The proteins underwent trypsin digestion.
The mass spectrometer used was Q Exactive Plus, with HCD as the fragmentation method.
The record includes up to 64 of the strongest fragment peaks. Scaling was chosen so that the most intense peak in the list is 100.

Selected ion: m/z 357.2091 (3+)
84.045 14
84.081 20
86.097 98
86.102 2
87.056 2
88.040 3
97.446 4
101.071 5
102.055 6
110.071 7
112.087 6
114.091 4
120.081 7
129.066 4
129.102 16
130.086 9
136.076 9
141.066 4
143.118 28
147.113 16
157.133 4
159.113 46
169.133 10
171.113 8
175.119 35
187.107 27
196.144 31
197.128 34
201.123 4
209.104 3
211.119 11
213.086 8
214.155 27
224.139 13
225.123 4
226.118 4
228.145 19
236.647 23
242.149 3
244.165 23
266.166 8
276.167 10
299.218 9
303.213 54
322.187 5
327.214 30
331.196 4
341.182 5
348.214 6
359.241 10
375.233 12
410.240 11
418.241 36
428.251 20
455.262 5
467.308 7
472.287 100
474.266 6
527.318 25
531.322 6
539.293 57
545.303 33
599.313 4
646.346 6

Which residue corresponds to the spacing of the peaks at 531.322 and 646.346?
The match is aspartate (D): gap 115.024, residue mass 115.027.

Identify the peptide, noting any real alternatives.
- ARVPDLDKR [99%]

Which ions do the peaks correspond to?
y1 175.119
y2 303.213
y3 418.241
y4 531.322
y4++ 266.166
y5 646.346
b2 228.145
b3 327.214
b5 539.293
b2-NH3 211.119
a3 299.218
immonium K-NH3 84.081
immonium L/I 86.097
immonium D 88.040
immonium R-NH3 112.087